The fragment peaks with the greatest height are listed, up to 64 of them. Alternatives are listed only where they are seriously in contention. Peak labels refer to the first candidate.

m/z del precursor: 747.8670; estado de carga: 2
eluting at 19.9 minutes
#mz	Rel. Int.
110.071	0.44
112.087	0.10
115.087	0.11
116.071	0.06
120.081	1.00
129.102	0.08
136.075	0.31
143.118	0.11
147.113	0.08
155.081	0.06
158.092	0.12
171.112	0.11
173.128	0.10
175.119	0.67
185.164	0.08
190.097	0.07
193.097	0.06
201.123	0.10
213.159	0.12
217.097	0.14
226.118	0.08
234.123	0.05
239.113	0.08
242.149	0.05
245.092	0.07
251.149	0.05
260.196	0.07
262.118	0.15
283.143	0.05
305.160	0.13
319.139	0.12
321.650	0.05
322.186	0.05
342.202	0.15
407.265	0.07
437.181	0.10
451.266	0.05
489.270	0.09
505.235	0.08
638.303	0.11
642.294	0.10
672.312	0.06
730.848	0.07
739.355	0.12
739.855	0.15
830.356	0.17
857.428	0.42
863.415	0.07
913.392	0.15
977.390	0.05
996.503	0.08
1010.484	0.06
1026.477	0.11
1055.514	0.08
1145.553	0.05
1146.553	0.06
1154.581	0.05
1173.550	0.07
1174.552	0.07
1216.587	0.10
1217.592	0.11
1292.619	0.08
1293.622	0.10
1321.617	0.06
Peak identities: [(175.119, "y1 +R"), (322.186, "y2 +F"), (857.428, "y6"), (262.118, "b2 +FN"), (319.139, "b3 +G"), (638.303, "b5 +YR"), (863.415, "b7 +PQ"), (1010.484, "b8 +F"), (1173.550, "b9 +Y"), (158.092, "y1-NH3"), (305.160, "y2-NH3"), (996.503, "y7-NH3"), (1216.587, "y9-NH3"), (245.092, "b2-NH3"), (234.123, "a2"), (1145.553, "a9"), (739.355, "prec-NH3 2+"), (226.118, "PQ internal"), (112.087, "immonium R-NH3"), (120.081, "immonium F"), (136.075, "immonium Y"), (739.855, "prec-NH3 2+ 13C"), (1146.553, "a9 13C"), (1174.552, "b9 13C"), (1217.592, "y9-NH3 13C")]
First choice: FNGYRPQFYFR (confident)
Mass error: -0.6 ppm | Explained intensity: 54% | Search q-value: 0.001 | Order not shown by the fragments: F1-N2, Y4-R5, P6-Q7

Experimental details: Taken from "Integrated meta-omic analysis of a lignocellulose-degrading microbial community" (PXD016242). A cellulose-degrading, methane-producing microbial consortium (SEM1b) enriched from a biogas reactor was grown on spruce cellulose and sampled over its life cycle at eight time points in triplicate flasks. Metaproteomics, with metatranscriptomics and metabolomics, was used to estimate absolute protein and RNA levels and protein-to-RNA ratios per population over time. Sample details: organism: SEM1b microbial consortium (Ruminiclostridium thermocellum, Coprothermobacter proteolyticus, Methanothermobacter thermautotrophicus and others); material: cells from culture; medium: spruce cellulose medium; time: 18 h. Digested with trypsin. Acquired on Q Exactive with HCD.